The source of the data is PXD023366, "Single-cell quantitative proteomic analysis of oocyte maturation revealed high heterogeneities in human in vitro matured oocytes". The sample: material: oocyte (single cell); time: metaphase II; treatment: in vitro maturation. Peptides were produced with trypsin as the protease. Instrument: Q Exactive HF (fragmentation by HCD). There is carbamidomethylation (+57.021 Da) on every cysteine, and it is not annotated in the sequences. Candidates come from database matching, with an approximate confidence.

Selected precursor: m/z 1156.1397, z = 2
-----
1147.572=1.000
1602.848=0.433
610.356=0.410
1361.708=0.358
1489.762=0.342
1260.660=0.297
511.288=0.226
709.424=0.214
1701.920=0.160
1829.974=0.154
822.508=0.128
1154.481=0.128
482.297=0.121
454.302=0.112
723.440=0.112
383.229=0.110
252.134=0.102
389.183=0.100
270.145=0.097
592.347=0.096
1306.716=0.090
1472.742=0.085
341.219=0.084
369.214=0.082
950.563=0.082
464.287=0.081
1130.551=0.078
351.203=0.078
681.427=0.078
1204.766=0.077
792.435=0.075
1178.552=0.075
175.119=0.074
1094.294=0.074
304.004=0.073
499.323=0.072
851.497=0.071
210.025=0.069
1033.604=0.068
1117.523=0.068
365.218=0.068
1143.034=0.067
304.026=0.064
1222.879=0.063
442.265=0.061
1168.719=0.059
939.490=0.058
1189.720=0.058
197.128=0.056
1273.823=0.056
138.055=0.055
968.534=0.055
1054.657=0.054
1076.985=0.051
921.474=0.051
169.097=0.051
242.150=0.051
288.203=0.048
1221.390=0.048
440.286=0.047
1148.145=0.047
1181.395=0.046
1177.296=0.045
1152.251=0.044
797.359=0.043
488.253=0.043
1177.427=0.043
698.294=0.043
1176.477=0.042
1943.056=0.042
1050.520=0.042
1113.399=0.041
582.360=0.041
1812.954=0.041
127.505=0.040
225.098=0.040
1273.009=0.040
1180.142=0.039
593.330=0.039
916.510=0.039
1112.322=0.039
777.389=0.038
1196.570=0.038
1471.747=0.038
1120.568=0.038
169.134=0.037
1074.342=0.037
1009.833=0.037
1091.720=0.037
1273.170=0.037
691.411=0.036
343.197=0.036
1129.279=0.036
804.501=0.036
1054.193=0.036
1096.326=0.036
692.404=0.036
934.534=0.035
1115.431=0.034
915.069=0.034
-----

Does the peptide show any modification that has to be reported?
None.

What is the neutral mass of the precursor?
2310.265 Da, where the mass equals 2 times (m/z − 1.00728).

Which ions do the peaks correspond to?
175.119	y1 +R
288.203	y2 +L
792.435	y6
921.474	y7 +E
1050.520	y8 +E
1147.572	y9 +P
1260.660	y10 +L
1361.708	y11 +T
1489.762	y12 +Q
1602.848	y13 +L
1701.920	y14 +V
1829.974	y15 +Q
1943.056	y16 +L
197.128	b2 +VP
369.214	b4 +AT
482.297	b5 +L
610.356	b6 +Q
709.424	b7 +V
822.508	b8 +L
950.563	b9 +Q
1130.551	y9-NH3
1471.747	y12-H2O
1472.742	y12-NH3
1812.954	y15-NH3
351.203	b4-H2O
464.287	b5-H2O
592.347	b6-H2O
593.330	b6-NH3
691.411	b7-H2O
804.501	b8-H2O
1033.604	b10-H2O
169.134	a2
341.219	a4
454.302	a5
582.360	a6
681.427	a7
169.097	int. PA
242.150	int. LQ
252.134	int. PAT-H2O
270.145	int. PAT
343.197	int. TLQ
383.229	int. PATL
442.265	int. TLQV
511.288	int. PATLQ

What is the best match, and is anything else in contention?
VPATLQVLQTLPEENYQVLR
Est. probability: 99%

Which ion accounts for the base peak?
m/z 1147.572 is labelled y9, which refers to the last 9 residues (PEENYQVLR), charge 1+.

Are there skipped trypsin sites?
No.

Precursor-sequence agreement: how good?
Expected m/z 1156.1364; deviation +2.8 ppm.